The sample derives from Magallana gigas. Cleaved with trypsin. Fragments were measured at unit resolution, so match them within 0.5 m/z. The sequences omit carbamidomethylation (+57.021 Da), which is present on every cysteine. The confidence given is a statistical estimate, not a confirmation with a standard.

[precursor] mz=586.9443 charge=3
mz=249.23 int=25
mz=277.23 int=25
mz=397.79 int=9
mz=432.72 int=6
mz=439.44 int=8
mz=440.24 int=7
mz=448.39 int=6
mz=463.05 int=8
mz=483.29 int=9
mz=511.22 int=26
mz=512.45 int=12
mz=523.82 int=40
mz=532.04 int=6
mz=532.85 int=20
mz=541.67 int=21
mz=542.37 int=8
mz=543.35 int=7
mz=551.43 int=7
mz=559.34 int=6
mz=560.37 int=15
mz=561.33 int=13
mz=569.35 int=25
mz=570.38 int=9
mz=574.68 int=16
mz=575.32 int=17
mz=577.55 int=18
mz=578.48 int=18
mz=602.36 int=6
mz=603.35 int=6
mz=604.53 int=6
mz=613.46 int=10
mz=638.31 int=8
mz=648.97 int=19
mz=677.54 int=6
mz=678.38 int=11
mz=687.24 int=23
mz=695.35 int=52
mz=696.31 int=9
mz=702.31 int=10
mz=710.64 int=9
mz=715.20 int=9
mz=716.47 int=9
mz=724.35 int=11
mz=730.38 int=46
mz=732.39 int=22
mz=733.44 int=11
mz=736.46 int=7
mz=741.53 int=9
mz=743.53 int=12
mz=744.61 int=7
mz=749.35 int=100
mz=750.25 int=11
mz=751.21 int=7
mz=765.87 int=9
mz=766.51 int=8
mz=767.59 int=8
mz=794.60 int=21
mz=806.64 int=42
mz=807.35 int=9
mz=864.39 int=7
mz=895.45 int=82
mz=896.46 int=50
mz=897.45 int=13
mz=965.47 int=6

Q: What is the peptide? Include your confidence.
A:
  KDGDYVWTVGSCLMK | 99%

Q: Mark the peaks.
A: 397.79 [y7(2+)], 432.72 [b7(2+)], 448.39 [y8(2+)], 483.29 [b8(2+)], 523.82 [b9-H2O(2+)], 541.67 [y9(2+)], 551.43 [y4], 638.31 [y5], 678.38 [b6], 695.35 [y6], 696.31 [y6 iso1], 732.39 [b13-H2O(2+)], 741.53 [b13(2+)], 749.35 [y13-H2O(2+)], 794.60 [y7], 806.64 [b14(2+)], 864.39 [b7], 895.45 [y8], 896.46 [y8 iso1], 965.47 [b8]